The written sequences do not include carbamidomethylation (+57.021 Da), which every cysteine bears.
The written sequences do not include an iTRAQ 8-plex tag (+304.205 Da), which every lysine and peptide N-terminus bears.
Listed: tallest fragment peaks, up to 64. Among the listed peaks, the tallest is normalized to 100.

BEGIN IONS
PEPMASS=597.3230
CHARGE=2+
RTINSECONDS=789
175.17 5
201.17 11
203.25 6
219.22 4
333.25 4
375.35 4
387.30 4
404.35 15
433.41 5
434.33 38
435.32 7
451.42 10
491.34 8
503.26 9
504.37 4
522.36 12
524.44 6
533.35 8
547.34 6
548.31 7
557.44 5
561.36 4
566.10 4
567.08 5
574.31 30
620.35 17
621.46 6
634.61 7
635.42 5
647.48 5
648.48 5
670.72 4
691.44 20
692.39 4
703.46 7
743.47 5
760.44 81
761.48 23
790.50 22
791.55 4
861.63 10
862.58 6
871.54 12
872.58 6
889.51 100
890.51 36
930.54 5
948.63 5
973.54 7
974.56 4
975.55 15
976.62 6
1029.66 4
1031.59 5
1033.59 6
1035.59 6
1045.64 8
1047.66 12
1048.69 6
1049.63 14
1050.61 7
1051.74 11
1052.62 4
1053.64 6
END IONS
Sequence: EGEAVASAR
Conf.: very high
Runners-up: none in contention
Chemical formula: C42[13C]7H84N15[15N]O18 | Calculated monoisotopic mass: 1192.6355 Da | Share of listed intensity explained: 47% | Bonds covered: 8 of 8 | Source protein: Ecotropic viral integration site 5-like (Evi5l, A0A0G2K1A4)
Annotation:
| m/z | ion |
|---|---|
| 175.17 | y1 |
| 333.25 | y3 |
| 387.30 | y4-NH3 |
| 404.35 | y4 |
| 434.33 | b1 |
| 435.32 | b1+i |
| 491.34 | b2 |
| 503.26 | y5 |
| 504.37 | y5+i |
| 557.44 | y6-NH3 |
| 574.31 | y6 |
| 620.35 | b3 |
| 621.46 | b3+i |
| 691.44 | b4 |
| 692.39 | b4+i |
| 703.46 | y7 |
| 743.47 | y8-NH3 |
| 760.44 | y8 |
| 761.48 | y8+i |
| 790.50 | b5 |
| 791.55 | b5+i |
| 861.63 | b6 |
| 862.58 | b6+i |
| 930.54 | b7-H2O |
| 948.63 | b7 |

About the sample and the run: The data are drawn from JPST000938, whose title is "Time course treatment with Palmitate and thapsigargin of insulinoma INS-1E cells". The sample was taken from Rattus rattus. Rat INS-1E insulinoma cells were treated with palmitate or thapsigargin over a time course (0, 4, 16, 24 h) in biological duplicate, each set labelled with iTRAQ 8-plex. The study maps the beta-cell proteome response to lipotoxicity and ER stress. Sample conditions: material: INS-1E insulinoma cells; strain: INS-1E. The sample was digested using trypsin. Recorded with CID fragmentation (instrument: LTQ Orbitrap Velos). Fragment tolerance: 0.5 m/z.